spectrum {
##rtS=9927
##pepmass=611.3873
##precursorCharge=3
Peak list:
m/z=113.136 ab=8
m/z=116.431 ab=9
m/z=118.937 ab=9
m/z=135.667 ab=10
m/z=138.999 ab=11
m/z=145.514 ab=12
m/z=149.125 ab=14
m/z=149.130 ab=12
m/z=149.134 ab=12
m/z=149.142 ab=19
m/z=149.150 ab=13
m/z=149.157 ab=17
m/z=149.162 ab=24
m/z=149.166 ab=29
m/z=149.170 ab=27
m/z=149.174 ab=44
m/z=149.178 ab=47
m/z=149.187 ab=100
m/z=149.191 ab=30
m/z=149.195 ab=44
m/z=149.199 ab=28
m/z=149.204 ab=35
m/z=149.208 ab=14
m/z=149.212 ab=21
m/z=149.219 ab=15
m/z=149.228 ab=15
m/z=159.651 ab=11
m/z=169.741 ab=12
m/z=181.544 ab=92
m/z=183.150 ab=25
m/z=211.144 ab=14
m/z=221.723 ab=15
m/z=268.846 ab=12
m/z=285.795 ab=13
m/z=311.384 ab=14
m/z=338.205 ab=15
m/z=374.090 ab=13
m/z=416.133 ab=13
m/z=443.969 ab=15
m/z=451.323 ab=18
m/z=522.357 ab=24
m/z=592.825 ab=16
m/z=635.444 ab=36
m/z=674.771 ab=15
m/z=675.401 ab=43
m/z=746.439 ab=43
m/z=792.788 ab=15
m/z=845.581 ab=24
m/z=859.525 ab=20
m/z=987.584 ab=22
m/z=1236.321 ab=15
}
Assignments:
y1+ 451.323
y2+ 522.357
y3+ 635.444
b3+ 675.401
b4+ 746.439
y5+ 845.581
b5+ 859.525
b6+ 987.584
Best candidate: [+304.2071]-LQEALQPILAK[+304.2071] (prob. 99%)
Molecular formula: C72[13C]14H148N16[15N]4O22; Precursor mass error: -1.5 ppm; Matched intensity: 20%; Backbone bonds with an ion: 7 of 10; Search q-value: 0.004; Taxon: Mus musculus

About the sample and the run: Derived from Mus musculus. Conditions of this sample: strain: Ts65Dn x B6C3F1 offspring; material: cerebral cortex synaptic fraction; extract: Triton-insoluble synaptic fraction. The digesting enzyme was trypsin. MS instrument: Orbitrap Fusion.